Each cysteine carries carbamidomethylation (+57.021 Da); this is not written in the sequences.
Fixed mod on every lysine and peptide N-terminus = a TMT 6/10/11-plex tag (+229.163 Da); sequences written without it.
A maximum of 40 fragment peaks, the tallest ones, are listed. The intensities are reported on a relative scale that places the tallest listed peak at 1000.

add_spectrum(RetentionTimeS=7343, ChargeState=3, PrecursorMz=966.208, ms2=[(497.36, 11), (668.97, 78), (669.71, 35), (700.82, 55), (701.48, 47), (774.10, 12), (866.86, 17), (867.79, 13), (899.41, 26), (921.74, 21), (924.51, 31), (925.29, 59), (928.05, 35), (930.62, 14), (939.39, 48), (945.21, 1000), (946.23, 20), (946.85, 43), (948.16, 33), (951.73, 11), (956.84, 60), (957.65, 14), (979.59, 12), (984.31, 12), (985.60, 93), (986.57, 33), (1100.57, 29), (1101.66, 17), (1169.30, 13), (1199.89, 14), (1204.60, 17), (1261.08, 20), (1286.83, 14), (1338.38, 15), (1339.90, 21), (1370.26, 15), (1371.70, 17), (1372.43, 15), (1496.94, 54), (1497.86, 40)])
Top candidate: M(ox)LAAQGLIKPISVN(deam)SSQMIYTR (40%) / M(ox)LAAQGLIKPISVNSSQ(deam)MIYTR (40%) / none of these (20%)
Localization is not certain.
Precursor neutral mass: 2895.602 Da
Fragment assignments for the leading candidate:
899.41,b13++
956.84,b14++
985.60,y8
986.57,y8 M+1
1100.57,y9
1101.66,y9 M+1
1261.08,y21++
1496.94,y13

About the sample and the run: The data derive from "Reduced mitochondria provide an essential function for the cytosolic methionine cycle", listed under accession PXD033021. This one is from Paratrimastix pyriformis. The study maps the subcellular proteome of the free-living anaerobic flagellate Paratrimastix pyriformis, which has reduced mitochondria, using LOPIT. Differential centrifugation fractions were TMT-labelled, pooled into one multiplex and split into high-pH reversed-phase fractions, to assign proteins to organelles including those of one-carbon folate metabolism. The sample: material: cells; tmt channels: differential centrifugation subcellular fractions (LOPIT). The digestion used trypsin. Which instrument and fragmentation? Orbitrap Fusion and CID. Expect fragment mass errors of up to 0.5 m/z.